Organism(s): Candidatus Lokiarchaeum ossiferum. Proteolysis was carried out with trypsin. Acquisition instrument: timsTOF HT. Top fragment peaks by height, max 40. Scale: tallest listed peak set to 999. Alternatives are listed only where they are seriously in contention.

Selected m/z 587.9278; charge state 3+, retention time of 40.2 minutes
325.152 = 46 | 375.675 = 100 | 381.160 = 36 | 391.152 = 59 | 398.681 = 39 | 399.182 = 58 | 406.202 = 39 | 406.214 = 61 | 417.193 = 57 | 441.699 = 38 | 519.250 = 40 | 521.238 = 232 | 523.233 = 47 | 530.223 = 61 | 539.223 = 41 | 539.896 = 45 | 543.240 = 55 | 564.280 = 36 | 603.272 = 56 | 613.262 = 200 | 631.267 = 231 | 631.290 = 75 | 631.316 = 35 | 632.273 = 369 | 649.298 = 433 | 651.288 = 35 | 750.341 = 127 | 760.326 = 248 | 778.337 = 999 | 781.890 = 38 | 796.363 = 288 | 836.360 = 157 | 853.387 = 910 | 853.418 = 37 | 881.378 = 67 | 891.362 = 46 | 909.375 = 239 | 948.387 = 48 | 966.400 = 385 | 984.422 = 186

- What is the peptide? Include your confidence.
  EERDTFMGFQDVC[Carbamidomethyl]K
Match confidence: very high, 99%
Close rivals: nothing close

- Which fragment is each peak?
  406.214 y3
521.238 y4
649.298 y5
325.152 y5++
796.363 y6
398.681 y6++
853.387 y7
984.422 y8
530.223 b4
631.267 b5
778.337 b6
909.375 b7
966.400 b8
631.290 y5-H2O
632.273 y5-NH3
836.360 y7-NH3
613.262 b5-H2O
760.326 b6-H2O
381.160 b6-NH3++
891.362 b7-H2O
948.387 b8-H2O
603.272 a5
750.341 a6
881.378 parent++

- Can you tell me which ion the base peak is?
  It is b6 at m/z 778.337: the first 6 residues (EERDTF), charge 1+.

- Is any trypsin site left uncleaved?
  The count is 1, after R3.